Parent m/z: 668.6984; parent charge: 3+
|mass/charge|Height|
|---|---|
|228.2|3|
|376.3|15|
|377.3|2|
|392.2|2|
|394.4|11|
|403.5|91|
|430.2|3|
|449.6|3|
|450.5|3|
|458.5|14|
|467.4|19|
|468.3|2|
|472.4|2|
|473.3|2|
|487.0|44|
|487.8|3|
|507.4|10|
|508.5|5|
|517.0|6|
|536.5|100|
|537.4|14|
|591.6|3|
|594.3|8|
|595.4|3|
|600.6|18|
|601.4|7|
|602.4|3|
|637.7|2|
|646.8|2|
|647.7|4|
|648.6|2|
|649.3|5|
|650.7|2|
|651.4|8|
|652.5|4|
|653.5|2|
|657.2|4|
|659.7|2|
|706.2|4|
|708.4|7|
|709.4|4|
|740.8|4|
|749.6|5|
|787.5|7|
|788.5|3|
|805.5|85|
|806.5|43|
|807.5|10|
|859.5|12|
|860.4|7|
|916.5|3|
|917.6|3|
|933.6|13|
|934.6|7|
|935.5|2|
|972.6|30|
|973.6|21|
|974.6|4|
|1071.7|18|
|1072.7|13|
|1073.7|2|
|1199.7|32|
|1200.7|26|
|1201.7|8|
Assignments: 376.3 = y1 +K[TMT6plex], 507.4 = y2 +M, 594.3 = y3 +S, 651.4 = y4 +G, 708.4 = y5 +G, 805.5 = y6 +P, 403.5 = y6++, 933.6 = y7 +Q, 467.4 = y7++, 517.0 = y8++ +V, 472.4 = b2 +[TMT6plex]-LE, 859.5 = b7, 972.6 = b8 +L, 487.0 = b8++, 1071.7 = b9 +V, 536.5 = b9++, 1199.7 = b10 +Q, 600.6 = b10++, 749.6 = b14++, 787.5 = y6-H2O, 916.5 = y7-NH3, 377.3 = y1 13C, 595.4 = y3 13C, 652.5 = y4 13C, 709.4 = y5 13C, 806.5 = y6 13C, 860.4 = b7 13C, 934.6 = y7 13C, 973.6 = b8 13C, 1072.7 = b9 13C, 1200.7 = b10 13C
Likeliest peptide: [TMT6plex]-LEESGGGLVQPGGSMK[TMT6plex]
Est. probability: 0.50
Other possibilities: [TMT6plex]-IEESGGGLVQPGGSMK[TMT6plex] (prob. 0.50)
Observed mass: 2003.073 Da

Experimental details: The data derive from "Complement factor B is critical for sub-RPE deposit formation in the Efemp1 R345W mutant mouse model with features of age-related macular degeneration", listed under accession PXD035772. Sample from Mus musculus. Proteins were digested with trypsin. The measurements used Orbitrap Fusion Lumos as the mass spectrometer and CID for fragmentation. Fragment tolerance: 0.5 m/z.